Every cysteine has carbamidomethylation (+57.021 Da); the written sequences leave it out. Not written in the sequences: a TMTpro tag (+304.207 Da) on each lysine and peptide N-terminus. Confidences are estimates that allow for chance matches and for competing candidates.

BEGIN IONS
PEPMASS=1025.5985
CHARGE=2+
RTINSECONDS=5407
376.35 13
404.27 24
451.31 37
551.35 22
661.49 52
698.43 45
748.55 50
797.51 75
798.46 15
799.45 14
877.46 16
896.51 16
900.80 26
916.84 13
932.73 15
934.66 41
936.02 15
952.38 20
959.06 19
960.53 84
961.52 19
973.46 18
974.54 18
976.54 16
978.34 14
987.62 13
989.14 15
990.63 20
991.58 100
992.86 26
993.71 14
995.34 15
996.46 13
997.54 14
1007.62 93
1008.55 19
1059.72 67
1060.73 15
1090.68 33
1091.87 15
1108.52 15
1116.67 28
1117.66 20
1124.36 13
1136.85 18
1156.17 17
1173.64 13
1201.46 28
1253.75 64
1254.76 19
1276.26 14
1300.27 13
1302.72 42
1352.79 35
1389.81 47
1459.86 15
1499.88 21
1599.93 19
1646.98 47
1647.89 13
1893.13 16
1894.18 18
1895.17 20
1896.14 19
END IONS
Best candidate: VFFVYVGGESPLK, 0.99
Modifications: only the fixed ones | Elemental formula: C87[13C]14H154N16[15N]4O24 | Mass error: +1.4 ppm | Bonds covered: 11 of 12 | Protein match: Protein disulfide-isomerase TMX3 (TMX3, Q96JJ7) | Location: 152-164 | Organism: Homo sapiens | Order not shown by the fragments: P11-L12
Interpreted peaks:
mz,ion
451.31,y1
661.49,y3
748.55,y4
877.46,y5
934.66,y6
991.58,y7
1090.68,y8
1253.75,y9
1352.79,y10
1499.88,y11
1646.98,y12
404.27,b1
551.35,b2
698.43,b3
797.51,b4
960.53,b5
1059.72,b6
1116.67,b7
1173.64,b8
1302.72,b9
1389.81,b10
1599.93,b12
376.35,a1
798.46,b4 isotope
961.52,b5 isotope
1060.73,b6 isotope
1091.87,y8 isotope
1117.66,b7 isotope
1254.76,y9 isotope
1647.89,y12 isotope

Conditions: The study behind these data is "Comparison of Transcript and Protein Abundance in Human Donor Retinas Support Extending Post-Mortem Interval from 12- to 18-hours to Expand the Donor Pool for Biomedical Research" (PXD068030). Organism: Homo sapiens. The digesting enzyme was trypsin. The fragmentation method was CID, and the measurements were made on Orbitrap Eclipse. Fragments were measured at unit resolution, so match them within 0.5 m/z.